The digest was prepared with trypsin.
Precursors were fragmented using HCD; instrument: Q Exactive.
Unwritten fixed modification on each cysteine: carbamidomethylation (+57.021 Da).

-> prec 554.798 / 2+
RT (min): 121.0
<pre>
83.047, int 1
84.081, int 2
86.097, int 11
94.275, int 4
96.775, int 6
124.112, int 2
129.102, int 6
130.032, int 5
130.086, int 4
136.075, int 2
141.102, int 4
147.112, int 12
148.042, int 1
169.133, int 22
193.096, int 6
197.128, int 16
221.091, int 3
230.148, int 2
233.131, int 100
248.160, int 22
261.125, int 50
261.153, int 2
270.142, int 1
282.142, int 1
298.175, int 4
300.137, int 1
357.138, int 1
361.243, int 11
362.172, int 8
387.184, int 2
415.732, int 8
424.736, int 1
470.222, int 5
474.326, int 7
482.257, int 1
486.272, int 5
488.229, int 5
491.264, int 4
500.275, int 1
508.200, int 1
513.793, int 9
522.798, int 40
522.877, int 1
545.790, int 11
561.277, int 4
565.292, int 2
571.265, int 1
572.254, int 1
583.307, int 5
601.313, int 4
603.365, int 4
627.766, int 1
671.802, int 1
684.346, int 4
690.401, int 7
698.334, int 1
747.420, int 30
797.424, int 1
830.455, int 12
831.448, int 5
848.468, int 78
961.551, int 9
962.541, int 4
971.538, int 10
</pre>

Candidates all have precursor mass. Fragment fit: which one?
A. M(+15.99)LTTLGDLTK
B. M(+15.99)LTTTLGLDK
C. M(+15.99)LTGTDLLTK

C, that is, M(+15.99)LTGTDLLTK. b and y ions matched in the spectrum: 9 for A, 7 for B and 11 for C.

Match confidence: high, 99%
Assigned peaks: {"147.112": "y1", "248.160": "y2", "361.243": "y3", "474.326": "y4", "690.401": "y6", "747.420": "y7", "848.468": "y8", "424.736": "y8(2+)", "961.551": "y9", "261.125": "b2", "362.172": "b3", "129.102": "y1-18", "130.086": "y1-17", "230.148": "y2-18", "830.455": "y8-18", "831.448": "y8-17", "415.732": "y8-18(2+)", "197.128": "b2-64", "298.175": "b3-64", "571.265": "b6-64", "233.131": "a2", "522.798": "prec-64(2+)", "545.790": "prec-18(2+)", "387.184": "internal-GTDL", "84.081": "K-17 immonium", "86.097": "L/I immonium"}